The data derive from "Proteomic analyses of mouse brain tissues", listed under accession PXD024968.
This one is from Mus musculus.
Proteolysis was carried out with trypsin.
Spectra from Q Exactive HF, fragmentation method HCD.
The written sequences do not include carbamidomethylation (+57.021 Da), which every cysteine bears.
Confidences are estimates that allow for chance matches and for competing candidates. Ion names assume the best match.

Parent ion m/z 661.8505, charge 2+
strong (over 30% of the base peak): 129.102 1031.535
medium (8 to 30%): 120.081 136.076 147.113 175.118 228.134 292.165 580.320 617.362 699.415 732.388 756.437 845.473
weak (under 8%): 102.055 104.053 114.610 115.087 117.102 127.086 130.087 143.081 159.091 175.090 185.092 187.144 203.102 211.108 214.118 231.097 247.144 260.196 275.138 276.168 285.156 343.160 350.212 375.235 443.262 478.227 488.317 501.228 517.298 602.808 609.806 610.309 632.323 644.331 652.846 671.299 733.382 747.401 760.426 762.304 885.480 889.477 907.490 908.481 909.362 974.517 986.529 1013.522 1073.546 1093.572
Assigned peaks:
175.118,y1
488.317,y4
617.362,y5
732.388,y6
845.473,y7
974.517,y8
1031.535,y9
580.320,y10 2+
292.165,b2
478.227,b4
1013.522,y9-H2O
275.138,b2-NH3
652.846,prec-H2O 2+
102.055,immonium E
136.076,immonium Y
Rank 1: YKGELDESLLR
Confidence in the match: almost certain, 99%
PTMs: none
Molecular formula: C58H95N15O20
Calculated monoisotopic mass: 1321.6878 Da
Intensity explained: 39%
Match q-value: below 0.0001
Protein match: Myomesin-1 (Myom1, Q62234)
Position in protein: 353-363
Species: Mus musculus
Residues whose order the peaks leave open: S8-L10
Likely also present: AADKDTCFSTEGPNLVTR/3 at m/z 661.32, with b2 143.081, y2 276.168, y3 375.235, b5 501.228, y6 699.415, y7 756.437, b7 762.304, y8 885.480, y9 986.529